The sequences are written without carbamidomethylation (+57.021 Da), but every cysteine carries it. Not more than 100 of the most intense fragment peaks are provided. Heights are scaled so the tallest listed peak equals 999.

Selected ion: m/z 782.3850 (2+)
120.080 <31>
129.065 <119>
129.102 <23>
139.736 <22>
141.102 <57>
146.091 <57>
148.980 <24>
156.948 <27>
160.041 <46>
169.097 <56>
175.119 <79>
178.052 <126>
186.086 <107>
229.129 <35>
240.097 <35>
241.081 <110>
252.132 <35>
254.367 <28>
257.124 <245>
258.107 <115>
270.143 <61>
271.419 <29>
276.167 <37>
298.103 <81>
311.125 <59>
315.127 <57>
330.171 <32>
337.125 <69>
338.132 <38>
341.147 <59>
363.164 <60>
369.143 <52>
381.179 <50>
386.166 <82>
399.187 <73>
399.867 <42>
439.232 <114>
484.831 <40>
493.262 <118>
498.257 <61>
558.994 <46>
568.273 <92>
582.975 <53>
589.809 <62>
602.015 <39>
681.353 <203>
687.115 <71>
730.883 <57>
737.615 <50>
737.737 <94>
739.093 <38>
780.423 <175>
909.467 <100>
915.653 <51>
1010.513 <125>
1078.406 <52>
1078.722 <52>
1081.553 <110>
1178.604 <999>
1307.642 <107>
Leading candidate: AGQEPATEVLEYTR
Confidence: very strong
Chemical formula: C67H106N18O25
Precursor mass error: -1.4 ppm
Matched intensity: 66%
Source protein: GntR-family transcriptional regulator (MSMEI_4541, I7FHZ3)
Taxon: Mycolicibacterium smegmatis
Order not fixed by the main ion series: A1-G2
Explained peaks: b2 at 129.065 | int(PA-28) at 141.102 | int(PA) at 169.097 | y1 at 175.119 | int(GQ) at 186.086 | a3 at 229.129 | b3-17 at 240.097 | int(PAT-18) at 252.132 | b3 at 257.124 | int(QE) at 258.107 | int(PAT) at 270.143 | y2 at 276.167 | int(GQE) at 315.127 | b4-17 at 369.143 | b4 at 386.166 | int(EPAT) at 399.187 | y3 at 439.232 | int(PATEV) at 498.257 | y4 at 568.273 | y10(2+) at 589.809 | y5 at 681.353 | y6 at 780.423 | y7 at 909.467 | y8 at 1010.513 | y9 at 1081.553 | y10 at 1178.604 | y11 at 1307.642

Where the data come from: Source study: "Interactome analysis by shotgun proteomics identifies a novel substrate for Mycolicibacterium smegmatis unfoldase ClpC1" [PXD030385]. The biological source of the sample is Mycolicibacterium smegmatis MC2 155. Experimental condition: strain: MC2155; treatment: anti-FLAG co-immunoprecipitation. The protease here was trypsin. Measurements were performed with Q Exactive as the instrument.